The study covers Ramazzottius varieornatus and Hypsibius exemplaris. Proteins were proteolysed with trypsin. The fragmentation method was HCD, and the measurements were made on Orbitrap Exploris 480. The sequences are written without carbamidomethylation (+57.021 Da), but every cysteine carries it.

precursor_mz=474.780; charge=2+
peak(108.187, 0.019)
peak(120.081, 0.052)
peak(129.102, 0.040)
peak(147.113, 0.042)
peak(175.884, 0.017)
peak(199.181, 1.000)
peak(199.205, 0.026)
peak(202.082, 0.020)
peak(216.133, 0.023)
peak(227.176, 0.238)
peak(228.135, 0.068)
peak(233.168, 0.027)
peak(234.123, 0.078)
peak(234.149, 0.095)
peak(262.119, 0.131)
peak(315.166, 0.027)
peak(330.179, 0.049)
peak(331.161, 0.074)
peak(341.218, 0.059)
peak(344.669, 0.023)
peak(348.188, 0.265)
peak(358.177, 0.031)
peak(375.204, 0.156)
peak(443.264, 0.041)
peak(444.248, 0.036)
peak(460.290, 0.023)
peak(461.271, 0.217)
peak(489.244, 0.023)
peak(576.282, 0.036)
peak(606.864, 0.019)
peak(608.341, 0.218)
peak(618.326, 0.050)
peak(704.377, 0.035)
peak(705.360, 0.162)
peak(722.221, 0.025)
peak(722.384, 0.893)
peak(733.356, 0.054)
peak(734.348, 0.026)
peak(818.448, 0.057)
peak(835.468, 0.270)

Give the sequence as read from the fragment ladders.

With a charge of 2+, the precursor at m/z 474.780 amounts to 947.545 Da as a neutral molecule.

Series: y; read from: C-terminus; start: water plus a proton (19.018):
y1 147.113: +128.095 = K
y3 348.188: +201.075 = tentatively N + S, order unknown
y4 461.271: +113.083 = L/I
y5 608.341: +147.070 = F
y6 722.384: +114.043 = N
y7 835.468: +113.084 = L/I
Remainder from the last y ion to MH+: 113.08 = L/I

b ions: N-terminus first, starting mass one proton (1.007):
b2 227.176: +226.169 = possibly L/I + L/I
b3 341.218: +114.042 = N

So far the sequence reads LLNFL(201.075 Da)K, with masses in place of the unread parts. L is written for L/I.

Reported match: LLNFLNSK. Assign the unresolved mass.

Gap 201.075 -> NS (201.075)
The whole peptide comes to 947.544 Da, against 947.545 measured.

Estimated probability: 99%
Identified fragments: 199.18 is a2; 722.38 is y6; 835.47 is y7; 348.19 is y3; 227.18 is b2; 608.34 is y5; 461.27 is y4; 705.36 is y6-NH3; 375.20 is internal-LNF; 262.12 is internal-NF; 234.12 is internal-NF-CO; 331.16 is y3-NH3; 228.14 is internal-LN; 341.22 is b3; 818.45 is y7-NH3; 120.08 is immonium F; 330.18 is y3-H2O; 147.11 is y1; 443.26 is y4-H2O; 129.10 is y1-H2O; 444.25 is y4-NH3; 704.38 is y6-H2O; 315.17 is internal-LNS; 489.24 is internal-NFLN; 216.13 is y2-H2O; 202.08 is internal-NS